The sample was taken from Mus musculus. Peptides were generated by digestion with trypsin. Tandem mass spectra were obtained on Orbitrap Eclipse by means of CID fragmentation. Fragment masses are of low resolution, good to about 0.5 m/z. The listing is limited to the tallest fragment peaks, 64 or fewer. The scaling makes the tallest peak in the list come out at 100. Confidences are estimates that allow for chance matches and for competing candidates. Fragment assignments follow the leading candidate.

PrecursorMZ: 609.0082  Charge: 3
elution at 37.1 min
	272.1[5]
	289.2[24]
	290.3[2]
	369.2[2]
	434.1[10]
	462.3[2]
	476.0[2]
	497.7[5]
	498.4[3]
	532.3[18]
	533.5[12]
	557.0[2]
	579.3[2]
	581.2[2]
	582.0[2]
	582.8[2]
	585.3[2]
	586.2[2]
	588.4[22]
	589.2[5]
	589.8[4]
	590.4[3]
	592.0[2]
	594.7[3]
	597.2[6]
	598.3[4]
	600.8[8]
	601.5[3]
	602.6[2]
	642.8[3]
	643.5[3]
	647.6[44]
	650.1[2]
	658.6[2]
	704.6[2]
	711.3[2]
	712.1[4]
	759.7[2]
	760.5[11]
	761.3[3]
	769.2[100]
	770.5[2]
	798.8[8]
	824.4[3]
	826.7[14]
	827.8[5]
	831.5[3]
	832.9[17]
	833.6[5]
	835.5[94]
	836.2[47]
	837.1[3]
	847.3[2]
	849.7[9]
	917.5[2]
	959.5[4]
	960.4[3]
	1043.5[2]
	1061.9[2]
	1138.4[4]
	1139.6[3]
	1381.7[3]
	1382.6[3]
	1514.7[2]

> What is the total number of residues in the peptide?
11 residues long.

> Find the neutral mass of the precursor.
1824.003 Da, which is the difference m/z − 1.00728 multiplied by 3.

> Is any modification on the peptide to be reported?
Yes, report a TMTpro tag on the N-terminus and a TMTpro tag on K1.

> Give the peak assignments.
289.2 (y_2) | 532.3 (y_4) | 831.5 (y_7) | 959.5 (y_9) | 369.2 (b_1++) | 434.1 (b_2++) | 647.6 (b_7++) | 769.2 (b_9++) | 272.1 (y_2-NH3) | 960.4 (y_9 13C)

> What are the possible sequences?
[TMTpro]-K[TMTpro]EGAALDQDNR
Match confidence: 0.99